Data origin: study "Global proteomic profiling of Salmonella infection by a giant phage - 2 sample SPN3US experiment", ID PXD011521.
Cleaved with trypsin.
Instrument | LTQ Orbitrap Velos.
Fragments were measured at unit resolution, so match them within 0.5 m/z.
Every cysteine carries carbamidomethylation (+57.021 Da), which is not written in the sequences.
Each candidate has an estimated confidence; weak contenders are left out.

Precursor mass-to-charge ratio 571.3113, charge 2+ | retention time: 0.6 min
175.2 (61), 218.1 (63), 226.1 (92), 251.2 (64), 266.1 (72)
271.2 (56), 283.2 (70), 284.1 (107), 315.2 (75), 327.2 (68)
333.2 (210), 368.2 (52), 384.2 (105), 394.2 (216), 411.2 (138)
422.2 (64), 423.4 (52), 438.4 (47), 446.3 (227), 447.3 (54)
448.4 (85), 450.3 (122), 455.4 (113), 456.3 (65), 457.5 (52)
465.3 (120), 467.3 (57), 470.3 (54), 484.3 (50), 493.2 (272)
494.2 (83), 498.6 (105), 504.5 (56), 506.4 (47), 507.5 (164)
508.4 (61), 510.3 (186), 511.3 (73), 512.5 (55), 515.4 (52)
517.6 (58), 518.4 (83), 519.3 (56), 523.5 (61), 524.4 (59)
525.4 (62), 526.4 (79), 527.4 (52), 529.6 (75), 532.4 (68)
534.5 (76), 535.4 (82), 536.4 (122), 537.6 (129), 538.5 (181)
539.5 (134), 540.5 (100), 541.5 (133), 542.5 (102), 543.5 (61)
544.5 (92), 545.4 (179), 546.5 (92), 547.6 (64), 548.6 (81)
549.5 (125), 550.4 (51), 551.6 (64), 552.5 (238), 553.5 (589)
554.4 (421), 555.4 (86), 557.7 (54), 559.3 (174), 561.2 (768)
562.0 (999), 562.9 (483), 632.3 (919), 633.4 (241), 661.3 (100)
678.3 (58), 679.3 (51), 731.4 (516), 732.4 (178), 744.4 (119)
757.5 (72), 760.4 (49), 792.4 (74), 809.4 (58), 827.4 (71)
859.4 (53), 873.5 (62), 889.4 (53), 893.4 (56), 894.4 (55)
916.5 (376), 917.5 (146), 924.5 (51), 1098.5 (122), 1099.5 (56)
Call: [+26.0157]-QAGQVSVIDAK
P(correct): 80%
Other candidates: something unlisted, 20%
Assigned peaks:
218.1: y2 +AK
333.2: y3 +D
446.3: y4 +I
545.4: y5 +V
632.3: y6 +S
731.4: y7 +V
859.4: y8 +Q
916.5: y9 +G
226.1: b2 +[+26.0157]-QA
283.2: b3 +G
411.2: b4 +Q
510.3: b5 +V
809.4: b8 +SVI
924.5: b9 +D
315.2: y3-H2O
266.1: b3-NH3
394.2: b4-NH3
493.2: b5-NH3
678.3: b7-H2O
792.4: b8-NH3
562.0: prec-H2O^2+
447.3: y4 isotope
494.2: b5-NH3 isotope
511.3: b5 isotope
633.4: y6 isotope
732.4: y7 isotope
917.5: y9 isotope